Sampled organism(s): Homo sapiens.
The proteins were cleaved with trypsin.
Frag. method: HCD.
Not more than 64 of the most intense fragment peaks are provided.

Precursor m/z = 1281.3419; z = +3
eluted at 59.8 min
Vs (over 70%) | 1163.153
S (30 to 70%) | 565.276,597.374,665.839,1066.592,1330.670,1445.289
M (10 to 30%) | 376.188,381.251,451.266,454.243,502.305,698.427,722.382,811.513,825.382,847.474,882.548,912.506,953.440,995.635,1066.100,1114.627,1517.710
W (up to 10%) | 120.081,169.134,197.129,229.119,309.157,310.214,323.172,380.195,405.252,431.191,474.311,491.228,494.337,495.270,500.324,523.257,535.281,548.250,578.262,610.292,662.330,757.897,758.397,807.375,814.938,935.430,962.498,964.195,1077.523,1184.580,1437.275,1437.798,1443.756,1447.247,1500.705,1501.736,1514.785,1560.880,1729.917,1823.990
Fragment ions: 1163.15 is y22++, 1330.67 is y12, 597.37 is y5, 565.28 is internal-PPNAGQ, 665.84 is y12++, 1445.29 is y28++, 953.44 is b8, 502.31 is internal-PPPPL, 1066.10 is y20++, 451.27 is internal-PPQK, 381.25 is internal-PVIA, 1114.63 is y21++, 912.51 is y17++, 847.47 is y7, 376.19 is b3, 1517.71 is b14, 825.38 is b7, 722.38 is y13++, 229.12 is b2, 962.50 is y8, 935.43 is b8-H2O, 310.21 is internal-LPV, 1514.79 is y14, 1823.99 is y17, 405.25 is internal-PPPL, 1443.76 is y13, 807.38 is b7-H2O, 197.13 is internal-PV, 494.34 is internal-PVIAL, 1077.52 is y9, 120.08 is immonium F, 758.40 is y14++ isotope, 380.20 is internal-PPNA, 757.90 is y14++, 500.32 is y4, 309.16 is internal-PPN, 523.26 is b4, 610.29 is b5, 431.19 is internal-SSQQ, 169.13 is internal-PV-CO, 323.17 is internal-QPP
Candidate: VEFFSSQQPPNAGQPPPPLPVIALPGVDDSYPPQKK
Confidence in the match: 0.99
PTMs: none
Molecular formula: C178H269N43O52
Calculated monoisotopic mass: 3840.9727 Da
Backbone bonds with an ion: 18 of 35
Source protein: Chondroitin sulfate synthase 3 (CHSY3, Q70JA7)
Stretches of unproven order: V1-E2, S6-Q7, P9-Q14, P17-L19, P20-I22, P25-V27, S30-Y31, P33-K36